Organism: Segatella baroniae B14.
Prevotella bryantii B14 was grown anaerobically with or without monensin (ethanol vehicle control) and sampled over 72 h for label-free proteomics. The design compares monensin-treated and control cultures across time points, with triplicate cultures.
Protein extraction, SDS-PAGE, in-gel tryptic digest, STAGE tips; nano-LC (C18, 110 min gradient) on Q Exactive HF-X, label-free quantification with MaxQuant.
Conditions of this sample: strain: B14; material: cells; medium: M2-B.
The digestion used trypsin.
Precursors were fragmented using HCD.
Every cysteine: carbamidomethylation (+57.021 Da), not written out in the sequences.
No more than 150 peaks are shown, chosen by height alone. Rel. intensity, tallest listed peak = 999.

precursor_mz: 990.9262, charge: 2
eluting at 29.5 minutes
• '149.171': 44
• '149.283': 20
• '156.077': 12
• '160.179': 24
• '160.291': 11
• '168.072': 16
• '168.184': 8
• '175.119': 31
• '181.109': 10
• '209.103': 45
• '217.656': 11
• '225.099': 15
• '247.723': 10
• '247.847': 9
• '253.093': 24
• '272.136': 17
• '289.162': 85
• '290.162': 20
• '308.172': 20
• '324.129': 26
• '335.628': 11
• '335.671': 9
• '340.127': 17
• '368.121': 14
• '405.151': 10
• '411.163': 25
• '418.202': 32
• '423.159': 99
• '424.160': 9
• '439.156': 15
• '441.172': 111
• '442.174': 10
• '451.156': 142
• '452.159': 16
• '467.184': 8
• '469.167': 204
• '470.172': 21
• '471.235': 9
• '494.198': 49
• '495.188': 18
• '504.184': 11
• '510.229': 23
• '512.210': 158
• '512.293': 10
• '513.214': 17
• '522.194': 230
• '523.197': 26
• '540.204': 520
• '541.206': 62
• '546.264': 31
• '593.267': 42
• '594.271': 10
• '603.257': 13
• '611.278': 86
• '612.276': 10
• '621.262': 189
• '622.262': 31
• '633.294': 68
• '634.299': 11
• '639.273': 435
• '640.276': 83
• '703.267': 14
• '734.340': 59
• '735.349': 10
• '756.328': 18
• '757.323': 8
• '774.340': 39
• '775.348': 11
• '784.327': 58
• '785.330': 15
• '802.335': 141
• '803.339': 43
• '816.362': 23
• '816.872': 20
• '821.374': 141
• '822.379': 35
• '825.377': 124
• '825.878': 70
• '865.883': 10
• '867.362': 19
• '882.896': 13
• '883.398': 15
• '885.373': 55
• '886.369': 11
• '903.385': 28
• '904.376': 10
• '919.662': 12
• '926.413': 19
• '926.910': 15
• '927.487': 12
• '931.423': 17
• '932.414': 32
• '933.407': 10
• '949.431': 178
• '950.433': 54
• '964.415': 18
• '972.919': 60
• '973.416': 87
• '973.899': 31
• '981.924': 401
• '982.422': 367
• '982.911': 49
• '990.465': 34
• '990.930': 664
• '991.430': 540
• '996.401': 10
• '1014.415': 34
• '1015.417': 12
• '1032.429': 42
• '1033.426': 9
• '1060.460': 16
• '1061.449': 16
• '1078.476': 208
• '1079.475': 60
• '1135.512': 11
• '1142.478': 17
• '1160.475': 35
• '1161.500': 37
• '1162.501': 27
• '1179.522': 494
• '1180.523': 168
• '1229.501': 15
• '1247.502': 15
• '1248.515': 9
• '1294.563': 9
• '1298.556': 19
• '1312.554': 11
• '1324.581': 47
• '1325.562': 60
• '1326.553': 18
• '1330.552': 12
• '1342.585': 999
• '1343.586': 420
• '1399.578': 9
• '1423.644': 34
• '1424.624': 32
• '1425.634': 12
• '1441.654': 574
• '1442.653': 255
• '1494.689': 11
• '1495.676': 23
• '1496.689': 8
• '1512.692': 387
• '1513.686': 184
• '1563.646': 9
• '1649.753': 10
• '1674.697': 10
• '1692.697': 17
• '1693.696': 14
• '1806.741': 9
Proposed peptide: ESDHAVYTEQSTSQENR
Confidence: 0.99
Also possible: none close
PTMs: none
Calculated mass: 1979.8457 Da
Error: -4.0 ppm
Intensity explained: 90%
Bond coverage: 16 of 16
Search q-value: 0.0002
Observed mass: 1979.838 Da
Order not shown by the fragments: none
Fragment annotation: y(1) 175.119, internal HA-CO 181.109, internal HA 209.103, internal DH-CO 225.099, internal DH 253.093, y(2)-NH3 272.136, y(2) 289.162, y(2) isotope 290.162, internal HAV 308.172, internal DHA 324.129, internal SDH 340.127, internal SDHA 411.163, y(3) 418.202, a(4) 441.172, a(4) isotope 442.174, b(4)-H2O 451.156, b(4)-H2O isotope 452.159, b(4) 469.167, b(4) isotope 470.172, internal HAVY 471.235, a(5) 512.210, a(5) isotope 513.214, b(5)-H2O 522.194, b(5)-H2O isotope 523.197, b(5) 540.204, b(5) isotope 541.206, y(4) 546.264, a(6) 611.278, a(6) isotope 612.276, b(6)-H2O 621.262, b(6)-H2O isotope 622.262, y(5) 633.294, y(5) isotope 634.299, b(6) 639.273, b(6) isotope 640.276, y(6) 734.340, y(6) isotope 735.349, a(7) 774.340, a(7) isotope 775.348, b(7)-H2O 784.327, b(7)-H2O isotope 785.330, b(7) 802.335, b(7) isotope 803.339, y(7) 821.374, y(7) isotope 822.379, y(14)^2 825.377, y(14)^2 isotope 825.878, y(15)^2 882.896, y(15)^2 isotope 883.398, b(8)-H2O 885.373, b(8)-H2O isotope 886.369, b(8) 903.385, y(16)^2 926.413, y(16)^2 isotope 926.910, y(8)-H2O 931.423, y(8)-NH3 932.414, y(8) 949.431, y(8) isotope 950.433, parent-H2O^2 981.924, parent-H2O^2 isotope 982.422, parent^2 990.930, parent^2 isotope 991.430, b(9)-H2O 1014.415, b(9)-H2O isotope 1015.417, b(9) 1032.429, b(9) isotope 1033.426, y(9)-H2O 1060.460, y(9)-NH3 1061.449, y(9) 1078.476, y(9) isotope 1079.475, b(10)-H2O 1142.478, b(10) 1160.475, y(10) 1179.522, y(10) isotope 1180.523, b(11)-H2O 1229.501, y(11)-H2O 1324.581, y(11)-NH3 1325.562, b(12)-H2O 1330.552, y(11) 1342.585, y(11) isotope 1343.586, y(12)-H2O 1423.644, y(12)-NH3 1424.624, y(12)-NH3 isotope 1425.634, y(12) 1441.654, y(12) isotope 1442.653, y(13)-H2O 1494.689, y(13)-NH3 1495.676, y(13)-NH3 isotope 1496.689, y(13) 1512.692, y(13) isotope 1513.686, b(14) 1563.646, y(14) 1649.753, b(15)-H2O 1674.697, b(15) 1692.697, b(15) isotope 1693.696, b(16) 1806.741